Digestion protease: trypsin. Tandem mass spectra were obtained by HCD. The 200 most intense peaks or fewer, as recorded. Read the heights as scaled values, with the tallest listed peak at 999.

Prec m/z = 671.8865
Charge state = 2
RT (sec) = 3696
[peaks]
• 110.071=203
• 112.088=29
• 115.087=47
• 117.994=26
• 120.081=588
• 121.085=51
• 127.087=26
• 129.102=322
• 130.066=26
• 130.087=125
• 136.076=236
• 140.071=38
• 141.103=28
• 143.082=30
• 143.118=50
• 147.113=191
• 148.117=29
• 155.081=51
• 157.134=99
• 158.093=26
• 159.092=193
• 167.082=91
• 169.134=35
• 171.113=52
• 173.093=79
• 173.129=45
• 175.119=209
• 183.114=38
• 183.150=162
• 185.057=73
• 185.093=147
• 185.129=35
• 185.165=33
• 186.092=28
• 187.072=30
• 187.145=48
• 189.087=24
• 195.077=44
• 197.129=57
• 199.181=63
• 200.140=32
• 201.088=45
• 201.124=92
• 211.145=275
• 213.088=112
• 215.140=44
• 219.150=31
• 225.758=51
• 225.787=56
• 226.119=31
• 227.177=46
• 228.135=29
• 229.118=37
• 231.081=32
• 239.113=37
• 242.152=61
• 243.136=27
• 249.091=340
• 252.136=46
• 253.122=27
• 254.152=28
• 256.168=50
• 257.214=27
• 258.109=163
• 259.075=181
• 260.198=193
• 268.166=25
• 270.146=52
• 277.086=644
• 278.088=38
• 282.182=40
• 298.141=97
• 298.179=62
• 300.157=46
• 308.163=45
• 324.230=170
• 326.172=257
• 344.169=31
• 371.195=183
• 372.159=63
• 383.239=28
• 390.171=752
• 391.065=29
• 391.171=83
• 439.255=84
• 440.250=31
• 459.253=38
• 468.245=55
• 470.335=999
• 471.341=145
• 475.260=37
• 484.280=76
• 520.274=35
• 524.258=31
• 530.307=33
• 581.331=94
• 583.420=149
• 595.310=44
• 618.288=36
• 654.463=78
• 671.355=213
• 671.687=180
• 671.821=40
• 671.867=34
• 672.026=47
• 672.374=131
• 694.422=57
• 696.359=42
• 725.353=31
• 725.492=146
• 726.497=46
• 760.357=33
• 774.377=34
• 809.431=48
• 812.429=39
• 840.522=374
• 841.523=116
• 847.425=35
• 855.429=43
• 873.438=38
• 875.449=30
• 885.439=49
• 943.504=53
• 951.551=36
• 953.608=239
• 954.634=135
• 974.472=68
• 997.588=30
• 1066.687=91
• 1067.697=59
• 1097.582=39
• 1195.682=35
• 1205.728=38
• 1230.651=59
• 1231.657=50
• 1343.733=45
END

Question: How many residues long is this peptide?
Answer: It contains 12 residues.

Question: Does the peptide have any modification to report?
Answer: Affirmative: oxidation on M1.

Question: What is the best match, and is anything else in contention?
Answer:
1. M(ox)ELIDAALPLLK [very strong, 99%]

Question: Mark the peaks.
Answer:
115.087  internal AA-CO
129.102  y1-H2O
130.087  y1-NH3
143.082  internal AA
147.113  y1
148.117  y1+i
157.134  internal AL-CO
183.150  internal LP-CO
185.129  internal AL
187.072  internal DA
199.181  internal LI-CO
201.124  internal ID-CO
211.145  internal LP
213.088  b2-CH4SO
215.140  internal EL-CO
227.177  internal LI
229.118  internal ID
243.136  internal EL
249.091  a2
256.168  internal AAL
258.109  internal DAA
259.075  b2-H2O
260.198  y2
277.086  b2
278.088  b2+i
282.182  internal ALP
300.157  internal IDA
324.230  internal LPL
326.172  b3-CH4SO
371.195  internal IDAA
372.159  b3-H2O
390.171  b3
391.171  b3+i
439.255  b4-CH4SO
470.335  y4
471.341  y4+i
583.420  y5
618.288  b5
654.463  y6
696.359  b7-CH4SO
725.492  y7
726.497  y7+i
760.357  b7
840.522  y8
841.523  y8+i
855.429  b8-H2O
873.438  b8
953.608  y9
1066.687  y10
1067.697  y10+i

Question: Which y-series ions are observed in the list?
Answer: y1, y2, y4, y5, y6, y7, y8, y9 and y10.

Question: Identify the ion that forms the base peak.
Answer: The annotation at m/z 470.335 is y4, which stands for the last 4 residues (PLLK), charge 1+.